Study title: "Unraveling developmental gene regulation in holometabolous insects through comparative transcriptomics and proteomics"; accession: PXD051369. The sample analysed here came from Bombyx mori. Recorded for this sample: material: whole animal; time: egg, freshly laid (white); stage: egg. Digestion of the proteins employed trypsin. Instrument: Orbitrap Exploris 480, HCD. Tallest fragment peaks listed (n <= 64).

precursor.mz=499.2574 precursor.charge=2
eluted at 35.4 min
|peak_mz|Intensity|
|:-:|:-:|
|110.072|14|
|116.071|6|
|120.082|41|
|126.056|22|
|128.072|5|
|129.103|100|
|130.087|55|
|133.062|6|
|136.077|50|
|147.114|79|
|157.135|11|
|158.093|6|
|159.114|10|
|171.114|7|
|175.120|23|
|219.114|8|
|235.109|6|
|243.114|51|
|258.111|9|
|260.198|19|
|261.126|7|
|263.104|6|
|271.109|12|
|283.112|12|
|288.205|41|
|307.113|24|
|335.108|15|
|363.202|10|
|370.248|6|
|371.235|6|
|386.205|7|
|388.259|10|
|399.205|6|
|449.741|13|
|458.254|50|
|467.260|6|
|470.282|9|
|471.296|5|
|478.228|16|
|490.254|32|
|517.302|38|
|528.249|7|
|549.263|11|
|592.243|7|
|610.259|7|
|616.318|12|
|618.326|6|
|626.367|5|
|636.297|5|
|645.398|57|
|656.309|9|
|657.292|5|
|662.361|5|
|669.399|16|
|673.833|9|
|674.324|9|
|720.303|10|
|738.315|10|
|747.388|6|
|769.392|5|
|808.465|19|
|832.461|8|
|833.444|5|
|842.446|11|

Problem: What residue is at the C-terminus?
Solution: K, lysine.

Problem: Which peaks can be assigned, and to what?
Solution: y1 +K at 147.11; y2 +I at 260.20; y3 +Q at 388.26; y4 +E at 517.30; y5 +K at 645.40; y6 +Y at 808.47; b4 at 610.26; b5 +Q at 738.32; y1-H2O at 129.10; y1-NH3 at 130.09; y3-H2O at 370.25; y3-NH3 at 371.24; b2-H2O at 335.11; b4-H2O at 592.24; b5-CH4SO at 674.32; b5-H2O at 720.30; precursor-CH4SO(2+) at 467.26; precursor-H2O(2+) at 490.25; int KEQ at 386.21; Imm-Y at 136.08

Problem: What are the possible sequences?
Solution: (+42.01)-M(+15.99)YKEQIK (confidence 90%)

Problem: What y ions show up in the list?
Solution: y1, y2, y3, y4, y5 and y6.

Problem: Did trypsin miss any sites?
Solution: The peptide has 1, after K3.

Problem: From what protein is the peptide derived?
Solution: Vitellogenin (VG, Q27309), residues 1752 to 1758; the same sequence is also encoded elsewhere (other genes: 1).